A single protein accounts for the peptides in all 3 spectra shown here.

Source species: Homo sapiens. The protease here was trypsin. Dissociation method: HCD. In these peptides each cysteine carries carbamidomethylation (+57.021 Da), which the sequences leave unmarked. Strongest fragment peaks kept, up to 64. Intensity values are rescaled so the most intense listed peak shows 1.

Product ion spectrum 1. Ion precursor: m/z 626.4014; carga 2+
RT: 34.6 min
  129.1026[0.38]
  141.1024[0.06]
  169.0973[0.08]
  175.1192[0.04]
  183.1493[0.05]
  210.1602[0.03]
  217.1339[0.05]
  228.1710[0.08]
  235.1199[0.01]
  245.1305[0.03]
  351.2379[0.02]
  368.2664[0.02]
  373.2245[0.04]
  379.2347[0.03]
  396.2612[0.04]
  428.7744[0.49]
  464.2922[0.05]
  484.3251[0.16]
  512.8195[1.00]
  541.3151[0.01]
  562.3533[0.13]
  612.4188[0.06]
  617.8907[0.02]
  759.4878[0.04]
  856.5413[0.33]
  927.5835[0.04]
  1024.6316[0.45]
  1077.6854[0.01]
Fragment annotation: y(1) +R = 175.1192; y(4) +PVI = 484.3251; y(5) +K = 612.4188; y(6) +F = 759.4878; y(7) +P = 856.5413; y(7)(2+) = 428.7744; y(8) +A = 927.5835; y(8)(2+) = 464.2922; y(9) +P = 1024.6316; y(9)(2+) = 512.8195; y(10)(2+) +V = 562.3533; b(2) +KV = 228.1710; b(4) +PA = 396.2612; b(10) = 1077.6854; b(2)-H2O = 210.1602; b(4)-NH3 = 379.2347; a(4) = 368.2664; p-NH3(2+) = 617.8907; internal-PA-CO = 141.1024; internal-PA = 169.0973; internal-PF-CO = 217.1339; internal-PF = 245.1305; internal-PFK = 373.2245; internal-PAPFK = 541.3151
Peptide: KVPAPFKPVIR - 0.99

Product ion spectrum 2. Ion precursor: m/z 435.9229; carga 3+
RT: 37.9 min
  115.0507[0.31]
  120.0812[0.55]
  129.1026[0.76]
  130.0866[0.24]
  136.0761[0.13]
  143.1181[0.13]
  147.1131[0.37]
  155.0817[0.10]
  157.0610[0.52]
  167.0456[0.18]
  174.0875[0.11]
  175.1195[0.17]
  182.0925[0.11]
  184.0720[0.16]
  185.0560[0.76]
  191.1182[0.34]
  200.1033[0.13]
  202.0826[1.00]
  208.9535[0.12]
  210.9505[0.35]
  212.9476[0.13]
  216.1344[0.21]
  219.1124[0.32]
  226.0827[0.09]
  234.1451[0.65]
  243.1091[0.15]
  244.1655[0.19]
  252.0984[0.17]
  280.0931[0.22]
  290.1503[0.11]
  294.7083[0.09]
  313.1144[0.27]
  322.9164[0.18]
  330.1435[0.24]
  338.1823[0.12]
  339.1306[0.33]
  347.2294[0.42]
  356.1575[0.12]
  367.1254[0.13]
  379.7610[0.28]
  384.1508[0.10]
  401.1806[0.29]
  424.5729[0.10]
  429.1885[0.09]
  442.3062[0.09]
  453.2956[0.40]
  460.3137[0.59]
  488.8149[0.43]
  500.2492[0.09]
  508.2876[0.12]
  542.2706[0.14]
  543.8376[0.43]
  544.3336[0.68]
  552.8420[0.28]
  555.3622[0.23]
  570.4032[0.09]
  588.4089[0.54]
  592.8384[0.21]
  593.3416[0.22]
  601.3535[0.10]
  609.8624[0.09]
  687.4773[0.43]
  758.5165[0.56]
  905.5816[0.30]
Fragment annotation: y(1) +K = 147.1131; y(2) +S = 234.1451; y(3) +I = 347.2294; y(4) +I = 460.3137; y(5) +K = 588.4089; y(5)(2+) = 294.7083; y(6) +V = 687.4773; y(7) +A = 758.5165; y(7)(2+) = 379.7610; y(8) +F = 905.5816; y(8)(2+) = 453.2956; y(9)(2+) +A = 488.8149; y(10)(2+) +Q = 552.8420; y(11)(2+) +N = 609.8624; b(2) +SN = 202.0826; b(3) +Q = 330.1435; b(4) +A = 401.1806; y(1)-H2O = 129.1026; y(1)-NH3 = 130.0866; y(2)-H2O = 216.1344; y(4)-H2O = 442.3062; y(5)-H2O = 570.4032; y(10)-H2O(2+) = 543.8376; y(10)-NH3(2+) = 544.3336; y(11)-NH3(2+) = 601.3535; b(2)-H2O = 184.0720; b(2)-NH3 = 185.0560; b(3)-NH3 = 313.1144; b(4)-NH3 = 384.1508; a(2) = 174.0875; internal-AF-CO = 191.1182; internal-QA = 200.1033; internal-AF = 219.1124; internal-NQ = 243.1091; internal-AFA = 290.1503; Imm-F = 120.0812
Peptide: SNQAFAVKIISK - 0.99

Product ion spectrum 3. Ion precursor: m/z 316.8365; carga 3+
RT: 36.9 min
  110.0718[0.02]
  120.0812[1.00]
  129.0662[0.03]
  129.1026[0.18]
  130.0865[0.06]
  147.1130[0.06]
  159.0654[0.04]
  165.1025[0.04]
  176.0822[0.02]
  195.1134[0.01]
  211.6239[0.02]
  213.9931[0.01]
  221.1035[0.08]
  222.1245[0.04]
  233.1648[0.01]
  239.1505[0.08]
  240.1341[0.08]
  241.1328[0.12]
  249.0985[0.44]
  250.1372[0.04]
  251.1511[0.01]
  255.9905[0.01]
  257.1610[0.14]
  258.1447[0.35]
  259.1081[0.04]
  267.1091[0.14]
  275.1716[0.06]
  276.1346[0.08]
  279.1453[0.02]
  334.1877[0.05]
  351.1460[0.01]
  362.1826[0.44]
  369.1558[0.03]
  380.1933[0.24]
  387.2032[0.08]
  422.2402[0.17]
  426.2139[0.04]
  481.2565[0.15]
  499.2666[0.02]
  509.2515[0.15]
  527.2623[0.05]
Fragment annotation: y(1) +K = 147.1130; y(2) +Q = 275.1716; y(3) +F = 422.2402; y(3)(2+) = 211.6239; b(2) +EH = 267.1091; b(3) +L = 380.1933; b(4) +F = 527.2623; y(1)-H2O = 129.1026; y(1)-NH3 = 130.0865; y(2)-H2O = 257.1610; y(2)-NH3 = 258.1447; b(2)-H2O = 249.0985; b(3)-H2O = 362.1826; b(4)-H2O = 509.2515; a(4) = 499.2666; internal-HL = 251.1511; internal-FQ = 276.1346; Imm-H = 110.0718; Imm-F = 120.0812
Peptide: EHLFFQK - 0.98

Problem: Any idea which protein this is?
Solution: Ribosomal protein S6 kinase alpha-5 (RPS6KA5, O75582).

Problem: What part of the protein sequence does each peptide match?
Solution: EHLFFQK (314-320), KVPAPFKPVIR (330-340), SNQAFAVKIISK (448-459).

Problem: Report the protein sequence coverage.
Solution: That is 30 of 802 residues, so 4%.